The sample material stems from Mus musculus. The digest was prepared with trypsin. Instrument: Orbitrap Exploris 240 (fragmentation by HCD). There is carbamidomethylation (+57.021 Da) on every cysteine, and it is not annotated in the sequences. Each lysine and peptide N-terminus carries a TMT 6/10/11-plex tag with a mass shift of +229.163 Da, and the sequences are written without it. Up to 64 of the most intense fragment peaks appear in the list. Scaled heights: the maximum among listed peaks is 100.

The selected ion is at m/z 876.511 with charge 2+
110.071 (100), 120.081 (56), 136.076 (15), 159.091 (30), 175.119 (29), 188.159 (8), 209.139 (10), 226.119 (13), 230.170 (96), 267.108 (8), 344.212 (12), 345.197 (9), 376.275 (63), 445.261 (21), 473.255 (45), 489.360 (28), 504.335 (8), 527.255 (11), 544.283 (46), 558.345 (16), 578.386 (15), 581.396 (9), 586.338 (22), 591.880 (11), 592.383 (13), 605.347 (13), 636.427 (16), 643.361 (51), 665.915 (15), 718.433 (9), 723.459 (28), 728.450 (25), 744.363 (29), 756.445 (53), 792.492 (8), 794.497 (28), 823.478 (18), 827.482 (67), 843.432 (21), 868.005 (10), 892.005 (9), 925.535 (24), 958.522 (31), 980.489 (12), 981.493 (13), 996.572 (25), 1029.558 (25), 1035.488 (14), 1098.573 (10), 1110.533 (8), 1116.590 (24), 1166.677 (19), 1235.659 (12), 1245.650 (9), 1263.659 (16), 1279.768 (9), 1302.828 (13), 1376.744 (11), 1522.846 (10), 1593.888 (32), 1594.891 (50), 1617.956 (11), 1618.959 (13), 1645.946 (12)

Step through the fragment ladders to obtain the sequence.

Precursor m/z 876.511, charge 2+, neutral mass 1751.007 Da.

The y ions, taken from the C-terminus, build up from water plus a proton (19.018):
y1 376.275: +357.257 = K(+229.16)
y2 489.360: +113.085 = L/I
y3 636.427: +147.067 = F
y4 723.459: +87.032 = S
y5 794.497: +71.038 = A
y6 925.535: +131.038 = M
y7 996.572: +71.037 = A
y9 1166.677: +170.105 = a mass that would fit A + V, or G + L/I
y10 1279.768: +113.091 = L/I
From the last y ion to the whole peptide (MH+): 472.25 = a mass that would fit D + Q, or E + N, or G + W, after taking off the terminal +229.16

With a proton (1.007) as the starting point, the b ladder from the N-terminus reads:
b 344.212: +343.205 = tentatively N, or G + G, after taking off the terminal +229.16
b 473.255: +129.043 = E
b 586.338: +113.083 = L/I
b 643.361: +57.023 = G
b 756.445: +113.084 = L/I
b 827.482: +71.037 = A
b 958.522: +131.040 = M
b 1029.558: +71.036 = A
b 1116.590: +87.032 = S
b 1263.659: +147.069 = F
b 1376.744: +113.085 = L/I
Step from the last b ion to MH+ less water: 357.26 = K(+229.16)

Putting the steps together: (343.205 Da)ELGLAMASFLK. This is not a full sequence. Leu and Ile weigh the same, so both are written L.

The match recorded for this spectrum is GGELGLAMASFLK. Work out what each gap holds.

343.205 = [+229.1629]-GG (calculated 343.206)
The whole peptide comes to 1751.006 Da, against 1751.007 measured.

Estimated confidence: confident
Ions assigned: y1 at 376.275, y2 at 489.360, y3 at 636.427, y4 at 723.459, y5 at 794.497, y6 at 925.535, y7 at 996.572, y9 at 1166.677, y10 at 1279.768, b2 at 344.212, b3 at 473.255, b4 at 586.338, b5 at 643.361, b6 at 756.445, b7 at 827.482, b8 at 958.522, b9 at 1029.558, b10 at 1116.590, b11 at 1263.659, b12 at 1376.744, b10-H2O at 1098.573, b11-H2O at 1245.650, a3 at 445.261, a4 at 558.345, a6 at 728.450, a11 at 1235.659, F immonium at 120.081, whole tag at 230.170
Probable co-eluting peptide: VLRPGGLLFFWEHVAEPQGSR/3 at m/z 875.48, with y1 at 175.119, y5 at 544.283, y7 at 744.363, y8 at 843.432, y9 at 980.489